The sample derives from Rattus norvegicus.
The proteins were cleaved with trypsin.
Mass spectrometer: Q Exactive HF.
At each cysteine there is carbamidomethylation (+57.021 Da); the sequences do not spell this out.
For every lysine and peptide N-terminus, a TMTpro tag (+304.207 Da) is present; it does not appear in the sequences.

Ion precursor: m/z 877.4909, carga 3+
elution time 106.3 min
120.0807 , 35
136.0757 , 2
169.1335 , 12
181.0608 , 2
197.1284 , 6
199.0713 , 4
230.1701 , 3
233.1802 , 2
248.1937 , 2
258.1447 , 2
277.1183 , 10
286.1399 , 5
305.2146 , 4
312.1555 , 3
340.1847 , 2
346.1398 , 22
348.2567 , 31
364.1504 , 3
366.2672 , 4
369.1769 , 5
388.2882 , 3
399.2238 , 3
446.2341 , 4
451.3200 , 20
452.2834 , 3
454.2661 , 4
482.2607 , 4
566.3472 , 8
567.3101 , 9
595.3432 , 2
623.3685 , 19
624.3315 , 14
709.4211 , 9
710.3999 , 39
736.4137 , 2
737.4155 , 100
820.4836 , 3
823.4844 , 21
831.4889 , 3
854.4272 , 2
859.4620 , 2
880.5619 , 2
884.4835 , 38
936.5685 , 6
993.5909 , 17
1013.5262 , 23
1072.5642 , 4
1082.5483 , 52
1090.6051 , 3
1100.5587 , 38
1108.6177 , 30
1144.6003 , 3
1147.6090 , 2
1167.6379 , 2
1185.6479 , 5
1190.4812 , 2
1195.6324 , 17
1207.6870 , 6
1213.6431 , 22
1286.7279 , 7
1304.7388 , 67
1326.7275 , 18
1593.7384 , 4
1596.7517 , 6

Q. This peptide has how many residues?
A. The peptide is 19 residues long.

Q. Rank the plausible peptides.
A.
1. FDGIFESLLPVN[Deamidated]GLLSGDK	near certain, 99%

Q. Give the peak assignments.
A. F immonium (120.0807), internal PV-CO (169.1335), internal PV (197.1284), internal LSG (258.1447), internal FE (277.1183), internal DGI (286.1399), intact tag (305.2146), internal PVN[Deamidated] (312.1555), internal FES-H2O (346.1398), internal FES (364.1504), internal PVN[Deamidated]G (369.1769), internal N[Deamidated]GLL (399.2238), y1 (451.3200), b1 (452.2834), internal PVN[Deamidated]GL (482.2607), y2 (566.3472), b2 (567.3101), y9-H2O++ (595.3432), y3 (623.3685), b3 (624.3315), y11++ (709.4211), y4 (710.3999), b4 (737.4155), y5 (823.4844), b5 (884.4835), y6 (936.5685), y7 (993.5909), b6 (1013.5262), a7 (1072.5642), b7-H2O (1082.5483), y8-H2O (1090.6051), b7 (1100.5587), y8 (1108.6177), a8 (1185.6479), b8-H2O (1195.6324), y9 (1207.6870), b8 (1213.6431), y10-H2O (1286.7279), y10 (1304.7388), b9 (1326.7275)

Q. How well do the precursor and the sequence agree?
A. By calculation the m/z is 877.4906, which means an error of +0.3 ppm.

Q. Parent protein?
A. Epidermal growth factor receptor substrate 15-like 1 (Eps15l1, A0A8I6A726), residues 131 to 149.